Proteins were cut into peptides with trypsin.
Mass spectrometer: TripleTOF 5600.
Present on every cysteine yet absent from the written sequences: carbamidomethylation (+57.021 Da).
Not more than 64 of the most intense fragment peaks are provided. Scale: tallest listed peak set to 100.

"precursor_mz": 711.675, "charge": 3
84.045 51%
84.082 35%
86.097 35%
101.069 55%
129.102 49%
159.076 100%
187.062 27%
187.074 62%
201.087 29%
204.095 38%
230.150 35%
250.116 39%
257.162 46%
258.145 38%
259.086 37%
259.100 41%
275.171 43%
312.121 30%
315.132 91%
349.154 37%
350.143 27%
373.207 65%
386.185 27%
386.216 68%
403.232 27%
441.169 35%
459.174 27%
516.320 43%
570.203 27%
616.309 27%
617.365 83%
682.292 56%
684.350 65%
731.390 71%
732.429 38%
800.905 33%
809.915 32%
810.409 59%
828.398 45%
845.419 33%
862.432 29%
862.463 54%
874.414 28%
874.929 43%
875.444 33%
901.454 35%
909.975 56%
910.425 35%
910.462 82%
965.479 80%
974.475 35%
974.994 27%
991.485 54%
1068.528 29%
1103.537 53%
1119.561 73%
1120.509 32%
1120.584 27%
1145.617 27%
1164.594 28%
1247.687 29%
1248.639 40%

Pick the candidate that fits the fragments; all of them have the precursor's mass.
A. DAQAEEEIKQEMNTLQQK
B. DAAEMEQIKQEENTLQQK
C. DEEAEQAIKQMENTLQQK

Selected: A, DAQAEEEIKQEMNTLQQK. Count of matched b and y ions: 12 for A, 6 for B and 7 for C.

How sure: 99%
Fragment matches:
84.045 imm(E-H2O)
84.082 imm(K-NH3)
86.097 imm(L/I)
129.102 y1-H2O
159.076 a2
187.074 b2
257.162 y2-H2O
258.145 y2-NH3
275.171 y2
315.132 b3
403.232 y3
459.174 internal-AEEE
516.320 y4
617.365 y5
731.390 y6
800.905 y13-H2O(2+)
809.915 y13(2+)
845.419 y7-NH3
862.432 y7
874.414 y14(2+)
965.479 y16-NH3(2+)
974.475 y8-NH3
991.485 y8
1119.561 y9